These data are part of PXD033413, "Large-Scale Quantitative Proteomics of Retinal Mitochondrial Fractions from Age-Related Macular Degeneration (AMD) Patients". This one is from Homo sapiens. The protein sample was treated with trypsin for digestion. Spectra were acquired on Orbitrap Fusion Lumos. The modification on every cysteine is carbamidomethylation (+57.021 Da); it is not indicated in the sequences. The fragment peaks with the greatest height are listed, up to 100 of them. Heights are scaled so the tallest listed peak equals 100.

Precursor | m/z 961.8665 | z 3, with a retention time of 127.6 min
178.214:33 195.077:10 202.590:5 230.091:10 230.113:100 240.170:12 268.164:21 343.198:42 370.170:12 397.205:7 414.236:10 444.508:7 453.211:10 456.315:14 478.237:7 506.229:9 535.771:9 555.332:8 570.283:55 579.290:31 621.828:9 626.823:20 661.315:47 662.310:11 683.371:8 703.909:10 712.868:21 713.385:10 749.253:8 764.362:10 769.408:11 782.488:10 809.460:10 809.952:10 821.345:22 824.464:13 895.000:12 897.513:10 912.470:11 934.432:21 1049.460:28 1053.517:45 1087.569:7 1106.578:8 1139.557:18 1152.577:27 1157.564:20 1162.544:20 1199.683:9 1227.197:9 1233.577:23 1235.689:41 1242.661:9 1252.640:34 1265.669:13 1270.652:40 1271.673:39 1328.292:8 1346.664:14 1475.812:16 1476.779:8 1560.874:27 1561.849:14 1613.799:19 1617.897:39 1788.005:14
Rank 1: TQIAPGSQTVLGIGPGPADLIDKVTGHLK [0.90]
PTMs: none
Formula: C128H215N35O40
Error: -3.1 ppm
Explained intensity: 29%
Species: Homo sapiens
Peak annotations: 555.33: y5 | 782.49: y7 | 897.51: y8 | 703.91: y13(2+) | 1560.87: y15 | 1617.90: y16 | 809.46: y16(2+) | 1788.01: y18 | 1235.69: y25(2+) | 230.11: b2 | 343.20: b3 | 414.24: b4 | 397.21: b4-17 | 268.16: int IGP | 370.17: int PGSQ